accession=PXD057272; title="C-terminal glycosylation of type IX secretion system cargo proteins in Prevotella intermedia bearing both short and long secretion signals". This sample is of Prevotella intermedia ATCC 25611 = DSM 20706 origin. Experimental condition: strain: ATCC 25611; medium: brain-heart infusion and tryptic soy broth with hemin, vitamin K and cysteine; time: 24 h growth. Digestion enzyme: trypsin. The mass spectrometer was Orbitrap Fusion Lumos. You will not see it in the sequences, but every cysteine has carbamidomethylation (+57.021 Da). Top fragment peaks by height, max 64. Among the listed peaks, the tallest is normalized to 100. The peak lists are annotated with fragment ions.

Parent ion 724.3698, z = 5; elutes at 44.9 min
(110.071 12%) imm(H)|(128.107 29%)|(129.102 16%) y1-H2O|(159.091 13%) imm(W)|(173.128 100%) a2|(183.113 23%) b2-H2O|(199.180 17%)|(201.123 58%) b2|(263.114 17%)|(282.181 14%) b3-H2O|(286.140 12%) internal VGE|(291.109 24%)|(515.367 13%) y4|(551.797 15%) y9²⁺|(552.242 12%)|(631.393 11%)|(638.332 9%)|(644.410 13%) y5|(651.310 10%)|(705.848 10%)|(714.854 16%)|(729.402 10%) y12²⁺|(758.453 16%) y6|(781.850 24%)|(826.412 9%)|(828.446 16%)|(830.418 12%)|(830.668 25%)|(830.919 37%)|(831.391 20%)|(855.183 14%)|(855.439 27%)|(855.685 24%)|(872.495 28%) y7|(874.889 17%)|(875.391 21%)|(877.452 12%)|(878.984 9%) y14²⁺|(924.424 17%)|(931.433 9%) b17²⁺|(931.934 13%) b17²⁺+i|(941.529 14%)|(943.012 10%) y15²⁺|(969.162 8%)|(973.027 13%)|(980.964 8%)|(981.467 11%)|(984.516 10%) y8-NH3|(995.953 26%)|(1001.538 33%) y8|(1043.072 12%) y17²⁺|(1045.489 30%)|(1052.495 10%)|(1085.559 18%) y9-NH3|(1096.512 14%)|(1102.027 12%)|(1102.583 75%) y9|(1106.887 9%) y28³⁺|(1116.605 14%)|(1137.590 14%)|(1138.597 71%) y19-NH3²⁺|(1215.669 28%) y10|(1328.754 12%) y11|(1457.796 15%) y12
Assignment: VTVGEVEHPM[+15.9949]TEAHSIQWIELITENNEVLRK
Reliability: 90%
Mods: oxidation on M10
Precursor mass error: -1.9 ppm
Bonds covered: 14 of 30
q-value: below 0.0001
Further peaks fit a co-eluting peptide: LLTDKGAEILNEEIWGLKK (3+, m/z 724.07): 631.39 (y5); 828.45 (b8); 941.53 (b9); 1116.61 (y9)